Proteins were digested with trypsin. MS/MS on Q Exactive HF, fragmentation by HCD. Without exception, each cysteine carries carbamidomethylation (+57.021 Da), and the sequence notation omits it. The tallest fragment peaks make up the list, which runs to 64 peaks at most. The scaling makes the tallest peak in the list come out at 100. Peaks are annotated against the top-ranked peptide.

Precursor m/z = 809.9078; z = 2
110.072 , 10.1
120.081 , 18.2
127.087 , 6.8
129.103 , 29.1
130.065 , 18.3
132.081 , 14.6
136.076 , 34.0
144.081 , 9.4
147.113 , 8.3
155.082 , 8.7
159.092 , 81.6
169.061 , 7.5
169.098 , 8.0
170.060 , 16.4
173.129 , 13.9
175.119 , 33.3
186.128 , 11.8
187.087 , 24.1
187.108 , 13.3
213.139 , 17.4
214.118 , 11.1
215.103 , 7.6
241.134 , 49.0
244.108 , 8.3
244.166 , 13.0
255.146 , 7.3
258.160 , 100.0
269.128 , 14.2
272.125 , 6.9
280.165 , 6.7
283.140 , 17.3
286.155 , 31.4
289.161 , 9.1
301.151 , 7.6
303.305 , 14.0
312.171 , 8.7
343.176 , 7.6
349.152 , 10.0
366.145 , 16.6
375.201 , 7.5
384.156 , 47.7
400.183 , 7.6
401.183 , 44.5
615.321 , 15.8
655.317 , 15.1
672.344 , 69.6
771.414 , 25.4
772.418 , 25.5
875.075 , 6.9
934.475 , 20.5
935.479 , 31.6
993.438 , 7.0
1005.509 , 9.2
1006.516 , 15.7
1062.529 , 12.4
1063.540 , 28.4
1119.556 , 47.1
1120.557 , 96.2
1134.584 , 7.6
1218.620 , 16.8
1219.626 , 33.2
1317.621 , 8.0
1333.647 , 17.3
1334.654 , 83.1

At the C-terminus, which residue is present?
Arginine [R].

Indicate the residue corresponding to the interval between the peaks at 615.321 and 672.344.
That is a gap of 57.023, so it matches glycine (G) (residue mass 57.021).

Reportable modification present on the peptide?
Modifications to report: none.

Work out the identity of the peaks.
127.087 -> int. GP-CO; 136.076 -> immonium Y; 155.082 -> int. GP; 159.092 -> immonium W; 175.119 -> y1; 187.108 -> int. VD-CO; 214.118 -> int. VGG; 215.103 -> int. VD; 258.160 -> a2; 272.125 -> int. DVG; 286.155 -> b2; 289.161 -> y2; 349.152 -> int. GGAY; 401.183 -> b3; 615.321 -> y5; 655.317 -> y6-NH3; 672.344 -> y6; 771.414 -> y7; 772.418 -> y7 isotope; 934.475 -> y8; 1005.509 -> y9; 1062.529 -> y10; 1119.556 -> y11; 1218.620 -> y12; 1333.647 -> y13

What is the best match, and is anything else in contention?
  WVDVGGAYVGPTQNR 99%